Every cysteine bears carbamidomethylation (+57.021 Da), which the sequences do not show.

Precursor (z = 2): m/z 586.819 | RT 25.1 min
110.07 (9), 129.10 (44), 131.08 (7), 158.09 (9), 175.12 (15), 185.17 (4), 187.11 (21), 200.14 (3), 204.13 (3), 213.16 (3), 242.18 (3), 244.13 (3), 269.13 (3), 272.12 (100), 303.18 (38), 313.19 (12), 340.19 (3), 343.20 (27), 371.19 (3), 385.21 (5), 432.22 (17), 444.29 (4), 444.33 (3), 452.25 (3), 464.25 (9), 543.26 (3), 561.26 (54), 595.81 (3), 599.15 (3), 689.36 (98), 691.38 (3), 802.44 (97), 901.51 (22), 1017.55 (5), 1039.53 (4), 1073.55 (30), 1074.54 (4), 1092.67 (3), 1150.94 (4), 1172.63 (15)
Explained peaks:
175.12 y1
303.18 y2
432.22 y3
561.26 y4
689.36 y5
802.44 y6
901.51 y7
1073.55 y9
272.12 b3
371.19 b4
158.09 y1-NH3
129.10 a2
244.13 a3
343.20 a4
1172.63 p
185.17 int(VL-CO)
213.16 int(VL)
242.18 int(LK)
385.21 int(GDVL)
Top candidate: VGDVLKEEQR
ID confidence: almost certain, 99%
Could also be: n/a
Mods: none | Intensity explained: 84% | Bond coverage: 8 of 9 | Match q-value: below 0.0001 | Measured neutral mass: 1171.623 Da

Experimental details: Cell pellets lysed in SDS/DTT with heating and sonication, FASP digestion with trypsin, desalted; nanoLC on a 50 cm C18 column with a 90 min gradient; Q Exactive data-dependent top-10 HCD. Experimental condition: material: cell pellet. Protein digestion was performed with trypsin. Instrument = Q Exactive.